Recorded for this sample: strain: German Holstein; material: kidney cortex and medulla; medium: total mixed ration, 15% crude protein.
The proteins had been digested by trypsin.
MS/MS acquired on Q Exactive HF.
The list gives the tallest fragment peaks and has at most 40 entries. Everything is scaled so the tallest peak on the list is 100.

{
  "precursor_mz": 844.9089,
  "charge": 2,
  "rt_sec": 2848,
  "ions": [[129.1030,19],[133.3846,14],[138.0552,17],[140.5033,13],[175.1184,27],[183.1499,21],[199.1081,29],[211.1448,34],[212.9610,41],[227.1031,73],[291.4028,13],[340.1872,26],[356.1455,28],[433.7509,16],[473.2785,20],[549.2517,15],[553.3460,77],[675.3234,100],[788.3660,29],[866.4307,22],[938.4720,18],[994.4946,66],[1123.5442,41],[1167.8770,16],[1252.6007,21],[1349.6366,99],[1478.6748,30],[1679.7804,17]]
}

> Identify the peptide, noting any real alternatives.
LPQ(deam)PEEGATYEGIQR (secure, 99%)

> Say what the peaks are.
175.1184 y1; 183.1499 a2; 199.1081 int. PQ(deam)-CO; 211.1448 b2; 227.1031 int. PQ(deam); 340.1872 b3; 356.1455 int. Q(deam)PE; 473.2785 y4; 549.2517 b5-NH3; 675.3234 y12++; 788.3660 y14++; 866.4307 y7; 994.4946 y9; 1123.5442 y10; 1252.6007 y11; 1349.6366 y12; 1478.6748 y13

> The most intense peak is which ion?
m/z 675.3234 is due to y12++, that is, the last 12 residues (PEEGATYEGIQR), charge 2+.

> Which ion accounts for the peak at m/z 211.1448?
Ion: b2. m/z: 211.1448. Corresponds to the first 2 residues (LP), charge 1+.

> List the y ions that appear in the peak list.
y1, y4, y7, y9, y10, y11, y12, y13 and y14.

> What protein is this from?
10-formyltetrahydrofolate dehydrogenase (ALDH1L1, E1BMG9), residues 191 to 205.